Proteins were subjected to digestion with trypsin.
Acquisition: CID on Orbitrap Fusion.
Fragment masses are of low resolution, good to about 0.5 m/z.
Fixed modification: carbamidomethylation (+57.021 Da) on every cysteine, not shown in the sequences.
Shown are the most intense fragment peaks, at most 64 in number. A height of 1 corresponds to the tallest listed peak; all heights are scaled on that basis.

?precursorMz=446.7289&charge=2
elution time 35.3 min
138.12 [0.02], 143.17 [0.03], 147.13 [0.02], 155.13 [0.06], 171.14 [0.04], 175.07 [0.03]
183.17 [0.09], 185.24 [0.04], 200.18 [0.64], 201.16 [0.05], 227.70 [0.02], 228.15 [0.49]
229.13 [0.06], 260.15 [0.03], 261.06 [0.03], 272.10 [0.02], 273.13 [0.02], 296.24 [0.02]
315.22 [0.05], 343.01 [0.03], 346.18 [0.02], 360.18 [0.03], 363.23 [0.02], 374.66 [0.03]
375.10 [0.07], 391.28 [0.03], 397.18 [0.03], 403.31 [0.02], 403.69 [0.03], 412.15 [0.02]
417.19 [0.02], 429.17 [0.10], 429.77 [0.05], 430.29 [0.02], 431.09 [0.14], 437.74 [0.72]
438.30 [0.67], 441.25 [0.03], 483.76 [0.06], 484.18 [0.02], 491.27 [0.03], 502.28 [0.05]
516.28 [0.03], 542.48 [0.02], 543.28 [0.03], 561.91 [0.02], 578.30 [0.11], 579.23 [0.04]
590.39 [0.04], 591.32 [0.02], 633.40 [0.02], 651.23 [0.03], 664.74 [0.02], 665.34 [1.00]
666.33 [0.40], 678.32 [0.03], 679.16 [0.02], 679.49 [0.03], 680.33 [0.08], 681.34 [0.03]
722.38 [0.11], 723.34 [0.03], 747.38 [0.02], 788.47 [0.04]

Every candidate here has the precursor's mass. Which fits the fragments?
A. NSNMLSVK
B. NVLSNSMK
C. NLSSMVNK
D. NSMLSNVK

Candidate C: NLSSMVNK.

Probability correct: 98%
Identified fragments: 665.34 (y6+); 437.74 (parent-H2O++); 200.18 (a2+); 228.15 (b2+); 666.33 (y6+ 13C); 578.30 (y5+); 315.22 (b3+); 579.23 (y5+ 13C); 261.06 (y2+); 360.18 (y3+); 516.28 (b5-NH3+); 491.27 (y4+); 147.13 (y1+)